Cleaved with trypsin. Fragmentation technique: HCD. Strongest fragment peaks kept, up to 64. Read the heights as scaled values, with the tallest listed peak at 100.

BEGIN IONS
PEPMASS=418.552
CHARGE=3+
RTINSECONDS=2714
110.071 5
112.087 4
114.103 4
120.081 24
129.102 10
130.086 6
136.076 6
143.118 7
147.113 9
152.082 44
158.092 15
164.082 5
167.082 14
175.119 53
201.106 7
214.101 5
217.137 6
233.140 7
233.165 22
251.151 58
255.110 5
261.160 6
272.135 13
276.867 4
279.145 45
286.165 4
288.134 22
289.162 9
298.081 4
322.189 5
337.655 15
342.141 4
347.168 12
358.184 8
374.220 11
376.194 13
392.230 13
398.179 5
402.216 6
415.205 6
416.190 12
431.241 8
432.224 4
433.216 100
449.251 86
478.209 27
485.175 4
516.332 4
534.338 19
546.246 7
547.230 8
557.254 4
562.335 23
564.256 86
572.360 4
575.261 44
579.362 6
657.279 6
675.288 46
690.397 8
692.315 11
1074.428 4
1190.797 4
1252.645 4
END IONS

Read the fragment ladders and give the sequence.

Since the precursor at m/z 418.552 has charge 3+, its neutral mass is 1252.634 Da.

The y series goes from the C-terminus, and its starting value is water plus a proton (19.018):
y1 175.119: +156.101 = R
y2 289.162: +114.043 = N
y3 376.194: +87.032 = S
y4 433.216: +57.022 = G
y5 564.256: +131.040 = M
y6 692.315: +128.059 = Q
Final y -> MH+: 561.33 = a gap of unknown composition

b-ion series, N-terminus onward, starting at 1.007 (a proton):
b(n) 279.145: +278.138 = a gap of unknown composition
b(n) 392.230: +113.085 = L/I
b(n) 449.251: +57.021 = G
b(n) 562.335: +113.084 = L/I
b(n) 690.397: +128.062 = Q

The steps fix [278.138]LGLQMGSNR, where a mass stands for residues that they leave open. L is written for L/I.

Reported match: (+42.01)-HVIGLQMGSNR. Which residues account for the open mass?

278.138 Da is (+42.01)-HV, whose residues add up to 278.138.
Calculated mass 1252.635 Da; observed 1252.634 Da.

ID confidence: 99%
Annotation: 110.071: H immonium | 112.087: R-NH3 immonium | 152.082: a1 | 158.092: y1-NH3 | 175.119: y1 | 251.151: a2 | 272.135: y2-NH3 | 279.145: b2 | 289.162: y2 | 337.655: y6-H2O++ | 358.184: y3-H2O | 374.220: b3-H2O | 376.194: y3 | 392.230: b3 | 402.216: b7-H2O++ | 415.205: y4-H2O | 416.190: y4-NH3 | 431.241: b4-H2O | 433.216: y4 | 449.251: b4 | 534.338: a5 | 546.246: y5-H2O | 547.230: y5-NH3 | 562.335: b5 | 564.256: y5 | 675.288: y6-NH3 | 690.397: b6 | 692.315: y6